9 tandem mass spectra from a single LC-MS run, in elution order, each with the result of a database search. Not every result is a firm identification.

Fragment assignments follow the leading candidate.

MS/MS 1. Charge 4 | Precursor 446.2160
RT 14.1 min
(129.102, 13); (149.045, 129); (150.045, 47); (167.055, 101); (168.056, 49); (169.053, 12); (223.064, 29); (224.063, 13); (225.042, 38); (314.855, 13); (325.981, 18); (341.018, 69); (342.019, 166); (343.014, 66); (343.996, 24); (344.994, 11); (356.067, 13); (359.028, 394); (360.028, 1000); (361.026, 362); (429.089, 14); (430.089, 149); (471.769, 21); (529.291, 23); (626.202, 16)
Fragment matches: 314.855: y8^3, 471.769: y8^2, 529.291: y9^2, 626.202: b5
Peptide matches:
1. HEEDDVDVRPARKSE, about even

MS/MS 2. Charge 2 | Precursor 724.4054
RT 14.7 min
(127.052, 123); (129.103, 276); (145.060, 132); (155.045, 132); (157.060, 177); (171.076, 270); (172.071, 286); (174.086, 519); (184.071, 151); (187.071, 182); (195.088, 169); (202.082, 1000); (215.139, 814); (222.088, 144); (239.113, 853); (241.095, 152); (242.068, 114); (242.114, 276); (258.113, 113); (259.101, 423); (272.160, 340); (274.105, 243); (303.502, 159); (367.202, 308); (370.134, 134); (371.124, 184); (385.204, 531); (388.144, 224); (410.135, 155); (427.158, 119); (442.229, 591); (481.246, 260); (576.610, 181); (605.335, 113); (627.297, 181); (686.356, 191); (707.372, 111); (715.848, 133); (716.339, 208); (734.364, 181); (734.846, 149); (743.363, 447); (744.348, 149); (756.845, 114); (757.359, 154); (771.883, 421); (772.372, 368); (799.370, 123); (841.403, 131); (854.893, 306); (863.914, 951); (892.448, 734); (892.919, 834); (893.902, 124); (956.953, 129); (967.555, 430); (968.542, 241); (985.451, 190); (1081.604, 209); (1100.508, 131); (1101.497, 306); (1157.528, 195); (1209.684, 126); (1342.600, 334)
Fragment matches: 215.139: y2, 239.113: b2, 272.160: y3, 367.202: b3, 481.246: b4, 967.555: y10, 1081.604: y11, 1209.684: y12
Peptide matches:
1. THKNPALKAQSGPV, highly likely

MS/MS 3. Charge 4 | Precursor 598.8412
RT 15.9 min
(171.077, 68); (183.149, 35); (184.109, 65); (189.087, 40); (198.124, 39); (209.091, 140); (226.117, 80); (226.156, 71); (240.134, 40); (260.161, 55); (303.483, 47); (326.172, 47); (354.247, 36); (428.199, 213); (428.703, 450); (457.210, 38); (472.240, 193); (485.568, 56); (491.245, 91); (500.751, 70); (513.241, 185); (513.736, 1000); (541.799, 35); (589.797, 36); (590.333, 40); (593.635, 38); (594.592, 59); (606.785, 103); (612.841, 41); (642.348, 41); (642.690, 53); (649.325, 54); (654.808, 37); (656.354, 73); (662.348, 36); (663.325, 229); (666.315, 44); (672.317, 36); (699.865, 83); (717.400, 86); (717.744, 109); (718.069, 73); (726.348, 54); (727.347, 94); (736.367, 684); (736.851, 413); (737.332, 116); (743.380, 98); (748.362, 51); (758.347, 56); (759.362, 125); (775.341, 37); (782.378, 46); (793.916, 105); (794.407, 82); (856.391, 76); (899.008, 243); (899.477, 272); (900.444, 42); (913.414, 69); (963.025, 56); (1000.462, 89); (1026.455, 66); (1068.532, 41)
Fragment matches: 226.117: b2-NH3, 491.245: y4, 541.799: y9^2, 594.592: parent-NH3^4, 612.841: y11^2, 642.348: y18^3, 656.354: y12^2, 699.865: y13^2, 717.400: y20^3, 743.380: y14^2, 793.916: y15^2, 963.025: y18^2
Peptide matches:
1. NKPKKPLTSSSAAPQRPISTQR, highly likely

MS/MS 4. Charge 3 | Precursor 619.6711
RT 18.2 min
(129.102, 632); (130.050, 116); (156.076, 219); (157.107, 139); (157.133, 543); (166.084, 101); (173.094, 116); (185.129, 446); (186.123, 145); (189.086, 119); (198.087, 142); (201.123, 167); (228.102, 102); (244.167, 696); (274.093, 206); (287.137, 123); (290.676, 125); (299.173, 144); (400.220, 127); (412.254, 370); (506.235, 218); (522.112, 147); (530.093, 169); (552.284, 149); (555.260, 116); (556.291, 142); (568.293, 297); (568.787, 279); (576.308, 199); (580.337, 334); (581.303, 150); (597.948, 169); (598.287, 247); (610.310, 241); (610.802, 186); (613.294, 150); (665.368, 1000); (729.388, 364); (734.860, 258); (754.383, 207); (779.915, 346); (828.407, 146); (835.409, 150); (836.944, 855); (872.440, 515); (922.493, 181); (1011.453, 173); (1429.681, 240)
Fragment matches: 129.102: y1-H2O, 157.133: a2, 185.129: b2, 244.167: y2, 287.137: internal-ANT, 290.676: y6^2, 299.173: b3, 400.220: b4, 412.254: y4, 580.337: y6, 665.368: y14^2, 729.388: y15^2, 779.915: y16^2, 836.944: y17^2, 922.493: y10
Peptide matches:
1. LANTQPRGPPASSPAPAPK, highly likely

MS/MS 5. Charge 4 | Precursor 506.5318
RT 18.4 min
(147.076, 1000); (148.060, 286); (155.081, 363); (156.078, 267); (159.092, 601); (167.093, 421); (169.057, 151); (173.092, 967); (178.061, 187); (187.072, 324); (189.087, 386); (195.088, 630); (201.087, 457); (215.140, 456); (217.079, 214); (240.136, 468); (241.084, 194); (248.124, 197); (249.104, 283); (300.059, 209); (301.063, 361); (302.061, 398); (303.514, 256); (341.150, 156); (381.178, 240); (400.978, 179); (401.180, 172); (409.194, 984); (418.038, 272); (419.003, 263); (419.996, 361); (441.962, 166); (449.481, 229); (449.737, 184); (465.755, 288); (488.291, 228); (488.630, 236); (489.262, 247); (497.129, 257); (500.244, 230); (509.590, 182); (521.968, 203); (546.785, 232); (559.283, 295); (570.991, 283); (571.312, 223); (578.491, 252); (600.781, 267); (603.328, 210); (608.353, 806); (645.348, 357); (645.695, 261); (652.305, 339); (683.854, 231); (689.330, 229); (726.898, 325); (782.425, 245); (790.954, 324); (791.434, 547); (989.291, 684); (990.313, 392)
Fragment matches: 147.076: y1, 173.092: a2, 201.087: b2, 248.124: y2, 488.291: y8^2, 571.312: b5, 608.353: y15^3, 645.348: b11^2, 726.898: y12^2, 782.425: y13-NH3^2, 790.954: y13^2
Peptide matches:
1. AEIEKFDKSKLKKTETQ, highly likely

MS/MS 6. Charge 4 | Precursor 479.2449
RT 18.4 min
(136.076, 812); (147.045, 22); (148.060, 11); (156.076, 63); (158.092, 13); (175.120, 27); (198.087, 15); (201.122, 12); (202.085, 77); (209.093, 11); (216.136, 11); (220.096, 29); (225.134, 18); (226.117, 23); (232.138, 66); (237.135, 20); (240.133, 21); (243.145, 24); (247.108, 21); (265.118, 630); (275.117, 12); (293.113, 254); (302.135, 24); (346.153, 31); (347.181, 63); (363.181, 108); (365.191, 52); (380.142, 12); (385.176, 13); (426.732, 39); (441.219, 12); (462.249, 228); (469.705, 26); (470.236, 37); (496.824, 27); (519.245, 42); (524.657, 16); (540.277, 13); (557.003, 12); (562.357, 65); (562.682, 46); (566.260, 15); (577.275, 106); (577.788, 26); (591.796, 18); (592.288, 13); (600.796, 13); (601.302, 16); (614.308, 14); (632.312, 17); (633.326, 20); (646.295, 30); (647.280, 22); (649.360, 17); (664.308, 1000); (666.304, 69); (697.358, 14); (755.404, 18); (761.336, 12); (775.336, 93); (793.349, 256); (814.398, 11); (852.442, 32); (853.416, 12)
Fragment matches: 156.076: y1, 237.135: y2-H2O, 426.732: y8^2, 519.245: b5, 540.277: y5, 577.788: y12^2, 614.308: b6-H2O, 632.312: b6, 755.404: y7, 852.442: y8
Peptide matches:
1. SSKTDLQGSASPSKVEGVH, highly likely

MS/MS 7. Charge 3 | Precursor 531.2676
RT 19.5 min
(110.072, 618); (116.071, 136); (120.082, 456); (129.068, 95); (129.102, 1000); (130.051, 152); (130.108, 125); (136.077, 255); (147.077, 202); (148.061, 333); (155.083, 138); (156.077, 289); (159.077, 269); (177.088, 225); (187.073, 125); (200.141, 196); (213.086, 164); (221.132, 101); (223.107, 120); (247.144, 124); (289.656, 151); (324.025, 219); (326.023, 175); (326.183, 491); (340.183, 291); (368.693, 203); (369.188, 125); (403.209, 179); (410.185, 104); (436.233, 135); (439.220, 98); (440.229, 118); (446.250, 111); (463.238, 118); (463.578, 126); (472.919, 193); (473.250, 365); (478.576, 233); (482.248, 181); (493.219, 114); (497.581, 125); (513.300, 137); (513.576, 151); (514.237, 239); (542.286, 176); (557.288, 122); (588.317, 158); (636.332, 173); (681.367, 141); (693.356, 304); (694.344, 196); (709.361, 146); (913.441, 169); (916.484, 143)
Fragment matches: 110.072: Imm-H, 120.082: Imm-F, 130.051: y1-H2O, 136.077: Imm-Y, 148.061: y1, 159.077: b2, 340.183: b7^2, 368.693: b8^2, 478.576: y14^3, 497.581: y15^3, 542.286: b6, 636.332: y6, 693.356: y7, 913.441: y9
Peptide matches:
1. TGPKASHGYGGKFGVE, highly likely

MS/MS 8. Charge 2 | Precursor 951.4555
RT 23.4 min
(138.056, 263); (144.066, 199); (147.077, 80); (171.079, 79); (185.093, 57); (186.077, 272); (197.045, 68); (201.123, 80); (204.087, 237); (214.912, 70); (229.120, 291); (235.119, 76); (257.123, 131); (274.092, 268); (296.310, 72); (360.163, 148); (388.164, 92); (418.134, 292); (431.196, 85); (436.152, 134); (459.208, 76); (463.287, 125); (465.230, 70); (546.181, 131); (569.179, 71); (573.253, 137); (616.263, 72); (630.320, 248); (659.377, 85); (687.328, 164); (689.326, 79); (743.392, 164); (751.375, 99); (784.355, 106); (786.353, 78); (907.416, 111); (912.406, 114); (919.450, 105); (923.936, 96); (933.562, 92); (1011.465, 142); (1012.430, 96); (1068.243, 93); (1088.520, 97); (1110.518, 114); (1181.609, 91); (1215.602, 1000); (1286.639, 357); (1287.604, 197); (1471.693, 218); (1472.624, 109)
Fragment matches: 201.123: a2, 229.120: b2, 257.123: internal-AGQ, 360.163: b3, 388.164: internal-MAGQ, 431.196: b4, 659.377: y6, 784.355: b8, 1215.602: y11, 1286.639: y12, 1471.693: y14
Peptide matches:
1. VEMAGQAPSQEDRAQVVS, highly likely

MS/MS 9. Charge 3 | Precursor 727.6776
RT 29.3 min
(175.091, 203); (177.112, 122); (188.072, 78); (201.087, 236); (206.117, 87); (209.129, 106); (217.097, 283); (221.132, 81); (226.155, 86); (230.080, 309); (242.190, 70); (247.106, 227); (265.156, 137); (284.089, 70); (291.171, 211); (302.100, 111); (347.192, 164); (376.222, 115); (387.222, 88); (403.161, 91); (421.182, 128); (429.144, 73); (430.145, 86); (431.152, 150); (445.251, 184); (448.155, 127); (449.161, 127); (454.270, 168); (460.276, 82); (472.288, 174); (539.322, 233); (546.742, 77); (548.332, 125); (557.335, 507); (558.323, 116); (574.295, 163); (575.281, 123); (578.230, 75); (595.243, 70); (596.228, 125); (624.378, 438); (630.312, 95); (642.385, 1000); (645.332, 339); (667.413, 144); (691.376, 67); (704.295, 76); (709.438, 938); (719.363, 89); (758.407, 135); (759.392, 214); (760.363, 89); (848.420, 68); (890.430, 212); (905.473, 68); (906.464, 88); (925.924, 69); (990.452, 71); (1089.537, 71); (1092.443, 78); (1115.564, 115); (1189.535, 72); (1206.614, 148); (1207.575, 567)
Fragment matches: 175.091: a2, 201.087: y2-H2O, 347.192: y3, 460.276: y4, 546.742: b9^2, 704.295: b6, 719.363: y6, 848.420: y7, 925.924: y15^2
Peptide matches:
1. AMKDEEKMEIQEMQLKEA, more likely than not
2. AMKDEEKMELQEMQLKEA, less likely
I/L variants: identical fragment masses.

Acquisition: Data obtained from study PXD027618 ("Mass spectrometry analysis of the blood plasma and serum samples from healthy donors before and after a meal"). Organism(s): Homo sapiens. Conditions of this sample: material: blood serum; clinical group: healthy; extract: endogenous peptides (below 10 kDa ultrafiltrate, C18 desalted). Keep in mind that nobody digested this sample with a protease before measuring it. Tandem mass spectra were obtained on Q Exactive HF.